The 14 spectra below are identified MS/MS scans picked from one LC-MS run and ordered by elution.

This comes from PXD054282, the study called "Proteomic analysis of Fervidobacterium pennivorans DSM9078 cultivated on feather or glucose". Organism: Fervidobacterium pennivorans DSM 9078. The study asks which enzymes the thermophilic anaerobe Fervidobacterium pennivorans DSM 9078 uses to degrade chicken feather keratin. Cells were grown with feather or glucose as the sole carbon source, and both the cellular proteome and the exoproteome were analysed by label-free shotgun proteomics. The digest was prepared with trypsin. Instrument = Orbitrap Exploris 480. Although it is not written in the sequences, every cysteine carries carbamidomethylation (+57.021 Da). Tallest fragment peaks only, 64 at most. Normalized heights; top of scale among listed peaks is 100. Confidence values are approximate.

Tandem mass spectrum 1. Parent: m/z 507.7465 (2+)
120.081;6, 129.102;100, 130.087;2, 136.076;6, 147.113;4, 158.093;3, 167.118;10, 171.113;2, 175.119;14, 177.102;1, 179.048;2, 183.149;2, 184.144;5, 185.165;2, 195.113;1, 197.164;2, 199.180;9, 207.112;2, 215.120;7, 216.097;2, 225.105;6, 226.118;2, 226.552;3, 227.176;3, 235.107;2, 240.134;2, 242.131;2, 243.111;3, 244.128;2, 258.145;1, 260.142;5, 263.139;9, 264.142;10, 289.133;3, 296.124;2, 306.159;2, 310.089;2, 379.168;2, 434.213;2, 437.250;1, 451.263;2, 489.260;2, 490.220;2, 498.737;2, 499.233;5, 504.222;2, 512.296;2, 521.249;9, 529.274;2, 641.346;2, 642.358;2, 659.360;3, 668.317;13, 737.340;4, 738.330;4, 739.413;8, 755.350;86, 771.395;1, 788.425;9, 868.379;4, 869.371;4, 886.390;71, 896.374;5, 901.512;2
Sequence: KMSFSQMR (prob. 99%)
PTMs: none | Mass error: -0.2 ppm | Share of listed intensity explained: 50% | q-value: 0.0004 | Species: Fervidobacterium pennivorans
Interpreted peaks: {"175.119": "y1", "306.159": "y2", "434.213": "y3", "521.249": "y4", "668.317": "y5", "755.350": "y6", "886.390": "y7", "260.142": "b2", "158.093": "y1-NH3", "289.133": "y2-NH3", "504.222": "y4-NH3", "737.340": "y6-H2O", "738.330": "y6-NH3", "868.379": "y7-H2O", "869.371": "y7-NH3", "242.131": "b2-H2O", "498.737": "precursor-H2O²⁺", "499.233": "precursor-NH3²⁺", "207.112": "internal-SF-CO", "216.097": "internal-SQ", "235.107": "internal-SF", "120.081": "Imm-F"}

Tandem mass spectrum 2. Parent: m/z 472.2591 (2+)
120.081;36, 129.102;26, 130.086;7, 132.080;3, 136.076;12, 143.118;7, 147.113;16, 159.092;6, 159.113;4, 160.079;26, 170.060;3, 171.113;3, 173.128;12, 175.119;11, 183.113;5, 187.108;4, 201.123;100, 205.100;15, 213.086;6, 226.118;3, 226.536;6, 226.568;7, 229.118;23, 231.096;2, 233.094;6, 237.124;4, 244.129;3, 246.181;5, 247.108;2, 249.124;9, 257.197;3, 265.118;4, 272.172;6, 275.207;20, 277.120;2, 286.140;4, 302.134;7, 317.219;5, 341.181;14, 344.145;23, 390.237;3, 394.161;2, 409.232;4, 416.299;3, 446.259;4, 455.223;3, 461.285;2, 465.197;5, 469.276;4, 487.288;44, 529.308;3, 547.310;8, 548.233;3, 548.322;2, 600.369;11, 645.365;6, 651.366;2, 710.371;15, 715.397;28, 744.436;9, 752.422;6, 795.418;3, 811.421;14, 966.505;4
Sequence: DLDIPDKK (prob. 99%)
PTMs: none | Mass error: +1.5 ppm | Share of listed intensity explained: 51% | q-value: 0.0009 | Species: Fervidobacterium pennivorans
Interpreted peaks: {"147.113": "y1", "275.207": "y2", "390.237": "y3", "487.288": "y4", "600.369": "y5", "715.397": "y6", "229.118": "b2", "344.145": "b3", "129.102": "y1-H2O", "130.086": "y1-NH3", "257.197": "y2-H2O", "469.276": "y4-H2O", "201.123": "a2", "213.086": "internal-PD", "244.129": "internal-DK", "341.181": "internal-PDK"}
Apparently also in the isolation window: MTYTEAVK, charge 2, m/z 471.73; its peaks: b2 233.094, y2 246.181, y3 317.219, y4 446.259, y5 547.310, y6 710.371, y7 811.421

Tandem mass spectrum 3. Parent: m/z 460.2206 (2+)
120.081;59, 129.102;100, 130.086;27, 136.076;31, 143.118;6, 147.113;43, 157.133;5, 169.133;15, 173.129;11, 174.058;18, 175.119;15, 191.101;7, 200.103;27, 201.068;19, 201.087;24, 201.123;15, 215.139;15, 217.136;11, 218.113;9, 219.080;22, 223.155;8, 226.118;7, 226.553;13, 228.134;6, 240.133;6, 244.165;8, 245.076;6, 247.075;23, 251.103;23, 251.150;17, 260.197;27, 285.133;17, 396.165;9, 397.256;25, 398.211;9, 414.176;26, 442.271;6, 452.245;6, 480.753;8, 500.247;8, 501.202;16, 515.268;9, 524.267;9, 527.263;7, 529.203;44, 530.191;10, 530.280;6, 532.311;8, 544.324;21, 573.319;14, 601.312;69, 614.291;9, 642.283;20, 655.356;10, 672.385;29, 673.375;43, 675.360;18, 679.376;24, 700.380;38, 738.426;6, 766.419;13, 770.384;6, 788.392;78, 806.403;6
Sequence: MDEFHLK (prob. 99%)
PTMs: none | Mass error: -0.3 ppm | Share of listed intensity explained: 42% | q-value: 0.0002 | Species: Fervidobacterium pennivorans
Interpreted peaks: {"147.113": "y1", "260.197": "y2", "397.256": "y3", "544.324": "y4", "788.392": "y6", "247.075": "b2", "129.102": "y1-H2O", "130.086": "y1-NH3", "655.356": "y5-H2O", "770.384": "y6-H2O", "219.080": "a2", "396.165": "internal-EFH-H2O", "414.176": "internal-EFH", "527.263": "internal-EFHL", "529.203": "internal-DEFH", "120.081": "Imm-F"}

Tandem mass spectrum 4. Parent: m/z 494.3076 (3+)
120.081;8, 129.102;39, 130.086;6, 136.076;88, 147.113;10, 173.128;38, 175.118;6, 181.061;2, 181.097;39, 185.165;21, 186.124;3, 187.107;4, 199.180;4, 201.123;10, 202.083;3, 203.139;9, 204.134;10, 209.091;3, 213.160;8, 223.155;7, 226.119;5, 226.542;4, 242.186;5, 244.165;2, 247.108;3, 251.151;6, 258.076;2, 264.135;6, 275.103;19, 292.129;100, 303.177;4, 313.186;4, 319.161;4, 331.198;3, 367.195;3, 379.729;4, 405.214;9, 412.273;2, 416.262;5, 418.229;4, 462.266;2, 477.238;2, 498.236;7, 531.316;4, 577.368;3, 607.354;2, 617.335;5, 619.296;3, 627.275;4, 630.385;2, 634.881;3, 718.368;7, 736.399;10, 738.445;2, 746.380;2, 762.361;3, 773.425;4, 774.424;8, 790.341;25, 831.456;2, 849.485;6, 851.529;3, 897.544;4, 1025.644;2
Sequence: VLDKKGPIVIVDGK (prob. 90%)
PTMs: none | Mass error: -1.0 ppm | Share of listed intensity explained: 21% | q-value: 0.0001 | Species: Fervidobacterium pennivorans
Interpreted peaks: {"147.113": "y1", "204.134": "y2", "319.161": "y3", "418.229": "y4", "531.316": "y5", "630.385": "y6", "897.544": "y9", "1025.644": "y10", "577.368": "y11²⁺", "634.881": "y12²⁺", "213.160": "b2", "738.445": "b7", "851.529": "b8", "129.102": "y1-H2O", "130.086": "y1-NH3", "186.124": "y2-H2O", "187.107": "y2-NH3", "185.165": "a2"}

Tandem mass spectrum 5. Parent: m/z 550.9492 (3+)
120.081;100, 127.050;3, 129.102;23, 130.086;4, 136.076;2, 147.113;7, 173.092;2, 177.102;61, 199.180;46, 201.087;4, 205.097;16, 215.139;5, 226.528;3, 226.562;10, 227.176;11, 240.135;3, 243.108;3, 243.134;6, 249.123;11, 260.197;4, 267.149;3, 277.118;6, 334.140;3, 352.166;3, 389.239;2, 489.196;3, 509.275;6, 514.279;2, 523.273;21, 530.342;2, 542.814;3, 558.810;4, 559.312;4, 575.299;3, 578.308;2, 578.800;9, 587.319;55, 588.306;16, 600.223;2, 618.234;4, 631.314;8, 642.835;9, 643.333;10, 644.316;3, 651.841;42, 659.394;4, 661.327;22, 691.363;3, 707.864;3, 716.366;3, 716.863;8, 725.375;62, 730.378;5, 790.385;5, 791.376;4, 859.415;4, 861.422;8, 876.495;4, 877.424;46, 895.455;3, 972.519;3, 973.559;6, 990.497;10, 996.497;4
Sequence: EAVNQITGFTGEKEK (prob. 90%)
PTMs: none | Mass error: -0.2 ppm | Share of listed intensity explained: 21% | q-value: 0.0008 | Species: Fervidobacterium pennivorans
Interpreted peaks: {"147.113": "y1", "267.149": "y4²⁺", "691.363": "y6", "895.455": "y8", "996.497": "y9", "201.087": "b2", "129.102": "y1-H2O", "130.086": "y1-NH3", "716.863": "y13-H2O²⁺", "173.092": "a2", "120.081": "Imm-F"}

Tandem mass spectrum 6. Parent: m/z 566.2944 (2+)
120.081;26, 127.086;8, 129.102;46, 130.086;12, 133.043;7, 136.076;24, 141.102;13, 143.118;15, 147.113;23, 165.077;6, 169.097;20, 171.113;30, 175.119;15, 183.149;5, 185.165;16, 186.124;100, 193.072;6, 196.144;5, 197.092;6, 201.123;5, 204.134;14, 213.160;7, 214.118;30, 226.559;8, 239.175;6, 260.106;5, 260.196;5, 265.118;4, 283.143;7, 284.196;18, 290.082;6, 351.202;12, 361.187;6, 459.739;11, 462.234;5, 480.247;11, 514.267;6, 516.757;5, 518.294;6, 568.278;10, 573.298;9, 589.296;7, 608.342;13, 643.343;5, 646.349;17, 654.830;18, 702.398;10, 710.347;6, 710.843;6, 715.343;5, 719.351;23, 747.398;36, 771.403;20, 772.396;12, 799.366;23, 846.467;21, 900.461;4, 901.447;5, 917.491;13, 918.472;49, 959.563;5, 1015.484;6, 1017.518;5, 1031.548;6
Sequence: NVFYKEFGK (prob. 99%)
PTMs: none | Mass error: -1.6 ppm | Share of listed intensity explained: 48% | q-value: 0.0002 | Species: Fervidobacterium pennivorans
Interpreted peaks: {"147.113": "y1", "204.134": "y2", "351.202": "y3", "480.247": "y4", "608.342": "y5", "771.403": "y6", "918.472": "y7", "459.739": "y7²⁺", "214.118": "b2", "361.187": "b3", "129.102": "y1-H2O", "130.086": "y1-NH3", "462.234": "y4-H2O", "900.461": "y7-H2O", "901.447": "y7-NH3", "197.092": "b2-NH3", "186.124": "a2", "568.278": "internal-FYKE", "120.081": "Imm-F", "136.076": "Imm-Y"}

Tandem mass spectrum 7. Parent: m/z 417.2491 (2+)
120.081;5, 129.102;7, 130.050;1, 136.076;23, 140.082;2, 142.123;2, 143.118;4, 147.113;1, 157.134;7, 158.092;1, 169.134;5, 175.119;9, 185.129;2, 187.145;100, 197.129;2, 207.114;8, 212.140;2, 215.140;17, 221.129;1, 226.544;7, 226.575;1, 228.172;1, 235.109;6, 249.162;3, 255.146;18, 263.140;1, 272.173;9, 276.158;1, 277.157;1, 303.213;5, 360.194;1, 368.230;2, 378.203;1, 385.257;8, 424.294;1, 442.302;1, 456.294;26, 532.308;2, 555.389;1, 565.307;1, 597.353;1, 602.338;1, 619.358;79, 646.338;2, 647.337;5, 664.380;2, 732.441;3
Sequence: TLYALPR (prob. 99%)
PTMs: none | Mass error: +3.5 ppm | Share of listed intensity explained: 84% | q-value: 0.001 | Species: Fervidobacterium pennivorans
Interpreted peaks: {"175.119": "y1", "272.173": "y2", "385.257": "y3", "456.294": "y4", "619.358": "y5", "732.441": "y6", "215.140": "b2", "378.203": "b3", "158.092": "y1-NH3", "255.146": "y2-NH3", "368.230": "y3-NH3", "197.129": "b2-H2O", "360.194": "b3-H2O", "187.145": "a2", "157.134": "internal-AL-CO", "185.129": "internal-AL", "207.114": "internal-YA-CO", "235.109": "internal-YA", "249.162": "internal-LY-CO", "277.157": "internal-LY", "136.076": "Imm-Y"}

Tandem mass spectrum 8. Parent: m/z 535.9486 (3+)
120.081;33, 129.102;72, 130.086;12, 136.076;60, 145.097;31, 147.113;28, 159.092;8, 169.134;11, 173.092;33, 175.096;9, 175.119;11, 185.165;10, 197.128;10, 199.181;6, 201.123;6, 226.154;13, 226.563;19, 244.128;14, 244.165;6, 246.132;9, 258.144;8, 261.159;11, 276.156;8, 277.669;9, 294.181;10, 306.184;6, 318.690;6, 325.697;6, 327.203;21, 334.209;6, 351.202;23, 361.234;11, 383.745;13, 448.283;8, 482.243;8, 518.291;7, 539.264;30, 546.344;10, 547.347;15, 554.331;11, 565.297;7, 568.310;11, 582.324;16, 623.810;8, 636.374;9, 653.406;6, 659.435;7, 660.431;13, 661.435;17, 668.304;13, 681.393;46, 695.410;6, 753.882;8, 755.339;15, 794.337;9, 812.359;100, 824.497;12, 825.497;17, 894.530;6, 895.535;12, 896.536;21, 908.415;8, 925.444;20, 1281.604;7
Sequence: VPKENLLGSEGMGFK (prob. 99%)
PTMs: none | Mass error: +0.5 ppm | Share of listed intensity explained: 48% | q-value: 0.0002 | Species: Fervidobacterium pennivorans
Interpreted peaks: {"147.113": "y1", "294.181": "y2", "351.202": "y3", "482.243": "y4", "539.264": "y5", "668.304": "y6", "755.339": "y7", "812.359": "y8", "925.444": "y9", "1281.604": "y12", "753.882": "y14²⁺", "197.128": "b2", "568.310": "b5", "681.393": "b6", "129.102": "y1-H2O", "130.086": "y1-NH3", "908.415": "y9-NH3", "169.134": "a2", "258.144": "internal-LGS", "582.324": "internal-PKENL", "695.410": "internal-PKENLL", "120.081": "Imm-F"}

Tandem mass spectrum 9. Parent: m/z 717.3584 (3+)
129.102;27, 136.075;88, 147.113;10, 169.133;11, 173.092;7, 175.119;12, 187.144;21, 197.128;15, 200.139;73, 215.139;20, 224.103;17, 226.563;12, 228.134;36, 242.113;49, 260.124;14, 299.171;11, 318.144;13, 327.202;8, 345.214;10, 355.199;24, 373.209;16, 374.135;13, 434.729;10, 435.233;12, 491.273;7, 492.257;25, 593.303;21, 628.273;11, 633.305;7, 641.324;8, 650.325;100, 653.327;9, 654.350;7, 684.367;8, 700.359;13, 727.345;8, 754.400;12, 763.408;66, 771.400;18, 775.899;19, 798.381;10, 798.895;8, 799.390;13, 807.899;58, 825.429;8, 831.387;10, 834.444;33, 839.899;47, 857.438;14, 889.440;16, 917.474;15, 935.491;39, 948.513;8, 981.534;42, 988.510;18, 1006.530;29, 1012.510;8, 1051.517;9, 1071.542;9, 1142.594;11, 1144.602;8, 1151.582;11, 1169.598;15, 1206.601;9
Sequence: ASTIVPEM(+15.99)VGHTIAVYNGM(+15.99)K (prob. 99%)
PTMs: oxidation on M8 and oxidation on M19 | Mass error: -0.6 ppm | Share of listed intensity explained: 36% | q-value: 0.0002 | Species: Fervidobacterium pennivorans
Interpreted peaks: {"147.113": "y1", "628.273": "y5", "727.345": "y6", "798.381": "y7", "1012.510": "y9", "1206.601": "y11", "653.327": "y12²⁺", "839.899": "y15²⁺", "889.440": "y16²⁺", "260.124": "b3", "373.209": "b4", "129.102": "y1-H2O", "948.513": "y9-CH4SO", "1142.594": "y11-CH4SO", "807.899": "y15-CH4SO²⁺", "831.387": "y15-NH3²⁺", "857.438": "y16-CH4SO²⁺", "242.113": "b3-H2O", "355.199": "b4-H2O", "345.214": "a4", "374.135": "internal-PEM(+15.99)", "136.075": "Imm-Y"}
Apparently also in the isolation window: NIAKEQSPLYATAIGTGPYR, charge 3, m/z 717.38; its peaks: y1 175.119, b2 228.134, b3 299.171, y3 435.233, y4 492.257, y5 593.303, y6 650.325, b6 684.367, y7 763.408, b7 771.400, y8 834.444, y9 935.491, b9 981.534, y10 1006.530, b10 1144.602, y11 1169.598

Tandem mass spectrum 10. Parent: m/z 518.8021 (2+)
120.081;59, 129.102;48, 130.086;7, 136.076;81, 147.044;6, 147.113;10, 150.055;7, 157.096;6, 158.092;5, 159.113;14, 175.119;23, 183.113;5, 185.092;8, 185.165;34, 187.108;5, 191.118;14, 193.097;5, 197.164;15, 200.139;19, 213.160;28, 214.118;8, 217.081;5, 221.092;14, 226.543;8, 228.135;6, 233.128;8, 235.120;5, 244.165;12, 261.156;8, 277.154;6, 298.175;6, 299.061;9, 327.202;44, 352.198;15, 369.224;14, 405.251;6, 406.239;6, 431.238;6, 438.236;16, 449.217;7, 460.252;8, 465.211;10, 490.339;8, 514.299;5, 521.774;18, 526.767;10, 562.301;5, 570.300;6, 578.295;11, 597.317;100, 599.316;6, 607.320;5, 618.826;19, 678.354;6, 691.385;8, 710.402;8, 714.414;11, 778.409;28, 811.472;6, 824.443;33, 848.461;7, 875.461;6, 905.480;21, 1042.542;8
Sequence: IVNIPMPPR (prob. 99%)
PTMs: none | Mass error: -0.3 ppm | Share of listed intensity explained: 32% | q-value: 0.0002 | Species: Fervidobacterium pennivorans
Interpreted peaks: {"175.119": "y1", "369.224": "y3", "597.317": "y5", "710.402": "y6", "824.443": "y7", "213.160": "b2", "327.202": "b3", "158.092": "y1-NH3", "352.198": "y3-NH3", "185.165": "a2"}
Apparently also in the isolation window: YGVPPHGGIAFGLDR, charge 3, m/z 519.27; its peaks: b2 221.092, y4 460.252, y5 607.320, y6 678.354, y8 848.461, y9 905.480, y10 1042.542

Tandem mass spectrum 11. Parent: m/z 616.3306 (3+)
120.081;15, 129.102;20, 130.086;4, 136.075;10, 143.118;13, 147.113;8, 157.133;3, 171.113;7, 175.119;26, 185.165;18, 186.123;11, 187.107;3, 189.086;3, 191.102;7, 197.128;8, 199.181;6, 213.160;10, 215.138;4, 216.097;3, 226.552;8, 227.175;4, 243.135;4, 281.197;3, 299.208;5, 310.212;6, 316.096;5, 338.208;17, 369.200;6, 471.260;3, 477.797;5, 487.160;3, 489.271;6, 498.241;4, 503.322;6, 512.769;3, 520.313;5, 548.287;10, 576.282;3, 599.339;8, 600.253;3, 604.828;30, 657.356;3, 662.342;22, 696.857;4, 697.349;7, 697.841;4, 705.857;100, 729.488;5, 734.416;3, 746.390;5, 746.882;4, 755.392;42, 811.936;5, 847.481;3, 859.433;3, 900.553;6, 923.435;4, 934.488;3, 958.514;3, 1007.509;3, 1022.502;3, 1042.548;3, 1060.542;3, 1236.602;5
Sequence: (-17.03)-QIIVSDIAQLREEGHR (prob. 99%)
PTMs: cyclisation to pyroglutamate on the N-terminus | Mass error: +0.1 ppm | Share of listed intensity explained: 61% | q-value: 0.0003 | Species: Fervidobacterium pennivorans
Interpreted peaks: {"175.119": "y1", "369.200": "y3", "498.241": "y4", "512.769": "y8²⁺", "548.287": "y9²⁺", "604.828": "y10²⁺", "662.342": "y11²⁺", "705.857": "y12²⁺", "755.392": "y13²⁺", "811.936": "y14²⁺", "338.208": "b3", "1007.509": "y8-NH3", "696.857": "y12-H2O²⁺", "697.349": "y12-NH3²⁺", "746.390": "y13-H2O²⁺", "746.882": "y13-NH3²⁺", "934.488": "b9-NH3", "197.128": "a2", "310.212": "a3", "185.165": "internal-IV-CO", "187.107": "internal-VS", "199.181": "internal-II-CO", "213.160": "internal-IV", "227.175": "internal-II"}

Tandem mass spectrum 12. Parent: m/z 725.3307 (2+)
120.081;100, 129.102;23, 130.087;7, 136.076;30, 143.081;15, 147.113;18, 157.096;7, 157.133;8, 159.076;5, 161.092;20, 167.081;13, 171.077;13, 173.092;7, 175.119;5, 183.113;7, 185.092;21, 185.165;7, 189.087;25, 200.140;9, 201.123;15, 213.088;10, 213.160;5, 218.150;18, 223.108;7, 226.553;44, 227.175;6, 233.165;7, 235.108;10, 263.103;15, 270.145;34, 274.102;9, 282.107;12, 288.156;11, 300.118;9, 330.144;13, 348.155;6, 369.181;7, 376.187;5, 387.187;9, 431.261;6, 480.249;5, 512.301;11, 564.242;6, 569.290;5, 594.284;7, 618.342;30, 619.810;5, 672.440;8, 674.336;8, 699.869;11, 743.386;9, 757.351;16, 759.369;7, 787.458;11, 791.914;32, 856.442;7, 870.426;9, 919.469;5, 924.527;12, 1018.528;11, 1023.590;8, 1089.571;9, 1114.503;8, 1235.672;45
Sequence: STFDELYNDFAK (prob. 99%)
PTMs: none | Mass error: +0.6 ppm | Share of listed intensity explained: 37% | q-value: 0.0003 | Species: Fervidobacterium pennivorans
Interpreted peaks: {"147.113": "y1", "218.150": "y2", "480.249": "y4", "594.284": "y5", "757.351": "y6", "870.426": "y7", "1114.503": "y9", "189.087": "b2", "129.102": "y1-H2O", "130.087": "y1-NH3", "200.140": "y2-H2O", "201.123": "y2-NH3", "171.077": "b2-H2O", "161.092": "a2", "120.081": "Imm-F", "136.076": "Imm-Y"}

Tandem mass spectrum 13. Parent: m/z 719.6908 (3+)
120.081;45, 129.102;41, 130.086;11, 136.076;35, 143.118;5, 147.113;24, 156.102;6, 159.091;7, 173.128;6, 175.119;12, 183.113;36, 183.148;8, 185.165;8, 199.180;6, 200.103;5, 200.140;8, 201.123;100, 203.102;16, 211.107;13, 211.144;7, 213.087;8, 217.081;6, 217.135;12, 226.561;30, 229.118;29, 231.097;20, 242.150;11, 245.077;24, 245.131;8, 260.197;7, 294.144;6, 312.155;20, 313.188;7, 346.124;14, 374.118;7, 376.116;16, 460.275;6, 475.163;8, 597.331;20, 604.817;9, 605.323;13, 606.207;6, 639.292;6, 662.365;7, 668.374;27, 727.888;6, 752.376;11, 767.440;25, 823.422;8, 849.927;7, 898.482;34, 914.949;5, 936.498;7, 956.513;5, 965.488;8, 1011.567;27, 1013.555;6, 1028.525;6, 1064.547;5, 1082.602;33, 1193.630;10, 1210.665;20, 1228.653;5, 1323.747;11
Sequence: EVTEDEMLQALMVAHEAIK (prob. 99%)
PTMs: none | Mass error: +0.6 ppm | Share of listed intensity explained: 66% | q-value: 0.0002 | Species: Fervidobacterium pennivorans
Interpreted peaks: {"147.113": "y1", "260.197": "y2", "460.275": "y4", "597.331": "y5", "668.374": "y6", "767.440": "y7", "898.482": "y8", "1011.567": "y9", "1082.602": "y10", "1210.665": "y11", "1323.747": "y12", "727.888": "y13²⁺", "849.927": "y15²⁺", "229.118": "b2", "129.102": "y1-H2O", "130.086": "y1-NH3", "1193.630": "y11-NH3", "211.107": "b2-H2O", "312.155": "b3-H2O", "201.123": "a2", "200.103": "internal-QA", "203.102": "internal-TE-CO", "213.087": "internal-TE-H2O", "217.081": "internal-ED-CO", "217.135": "internal-ML-CO", "231.097": "internal-TE", "242.150": "internal-LQ", "245.077": "internal-ED", "245.131": "internal-ML", "313.188": "internal-LQA", "346.124": "internal-TED", "374.118": "internal-EDE", "376.116": "internal-DEM", "475.163": "internal-TEDE"}

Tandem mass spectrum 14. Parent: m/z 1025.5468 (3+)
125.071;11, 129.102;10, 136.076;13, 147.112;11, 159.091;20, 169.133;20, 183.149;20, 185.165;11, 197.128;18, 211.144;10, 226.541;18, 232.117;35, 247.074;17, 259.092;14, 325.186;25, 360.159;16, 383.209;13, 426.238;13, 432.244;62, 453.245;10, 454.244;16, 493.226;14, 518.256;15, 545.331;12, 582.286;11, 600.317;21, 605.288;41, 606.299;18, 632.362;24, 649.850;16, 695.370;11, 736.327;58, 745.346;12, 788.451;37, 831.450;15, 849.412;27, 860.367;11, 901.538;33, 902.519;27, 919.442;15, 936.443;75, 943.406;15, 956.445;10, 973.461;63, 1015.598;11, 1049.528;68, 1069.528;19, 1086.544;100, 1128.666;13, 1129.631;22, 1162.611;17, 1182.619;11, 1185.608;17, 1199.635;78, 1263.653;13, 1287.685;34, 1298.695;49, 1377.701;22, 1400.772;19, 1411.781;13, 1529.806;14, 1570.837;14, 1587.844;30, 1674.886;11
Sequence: YSELIQNASVVNSVEELANILGVSLPTSK (prob. 90%)
PTMs: none | Mass error: +0.1 ppm | Share of listed intensity explained: 19% | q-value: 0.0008 | Species: Fervidobacterium pennivorans
Interpreted peaks: {"147.112": "y1", "432.244": "y4", "545.331": "y5", "632.362": "y6", "788.451": "y8", "901.538": "y9", "1128.666": "y11", "1570.837": "y15", "493.226": "b4", "919.442": "b8", "129.102": "y1-H2O", "159.091": "y3-H2O²⁺", "1162.611": "y23-NH3²⁺", "136.076": "Imm-Y"}